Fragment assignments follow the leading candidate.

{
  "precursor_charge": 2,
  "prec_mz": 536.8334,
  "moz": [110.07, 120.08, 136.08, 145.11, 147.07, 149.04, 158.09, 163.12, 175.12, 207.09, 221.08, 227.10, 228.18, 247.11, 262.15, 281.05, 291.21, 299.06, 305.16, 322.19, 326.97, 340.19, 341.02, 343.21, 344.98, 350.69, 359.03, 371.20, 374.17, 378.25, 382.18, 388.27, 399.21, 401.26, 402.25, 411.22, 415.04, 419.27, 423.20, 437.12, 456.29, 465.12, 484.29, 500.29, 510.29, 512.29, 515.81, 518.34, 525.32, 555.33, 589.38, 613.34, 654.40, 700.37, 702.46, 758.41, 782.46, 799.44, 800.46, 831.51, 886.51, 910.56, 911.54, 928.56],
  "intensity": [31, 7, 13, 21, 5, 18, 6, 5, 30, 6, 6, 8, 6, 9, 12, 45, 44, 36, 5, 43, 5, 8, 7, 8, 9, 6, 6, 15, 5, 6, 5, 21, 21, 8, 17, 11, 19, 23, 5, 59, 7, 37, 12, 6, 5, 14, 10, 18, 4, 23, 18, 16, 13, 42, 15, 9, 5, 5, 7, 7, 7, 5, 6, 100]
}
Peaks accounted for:
291.21,y1 +K[iTRAQ4plex]
419.27,y2 +Q
518.34,y3 +V
589.38,y4 +A
702.46,y5 +L
831.51,y6 +E
371.20,b2 +[iTRAQ4plex]-PE
484.29,b3 +L
555.33,b4 +A
654.40,b5 +V
782.46,b6 +Q
401.26,y2-H2O
402.25,y2-NH3
343.21,a2
456.29,a3
145.11,tag ion
Peptide call: [iTRAQ4plex]-PELAVQK[iTRAQ4plex] [0.99]
Matched intensity: 25%
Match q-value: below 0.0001
Order not shown by the fragments: none

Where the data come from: The sample was prepared from Mus musculus. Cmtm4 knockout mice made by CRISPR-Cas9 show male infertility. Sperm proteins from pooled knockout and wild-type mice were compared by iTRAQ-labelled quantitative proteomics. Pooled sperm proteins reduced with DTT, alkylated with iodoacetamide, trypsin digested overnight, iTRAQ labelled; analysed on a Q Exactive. Recorded for this sample: material: sperm; itraq mix: Cmtm4 knockout and wild type. Digest: trypsin. Measurements were performed with Q Exactive as the instrument.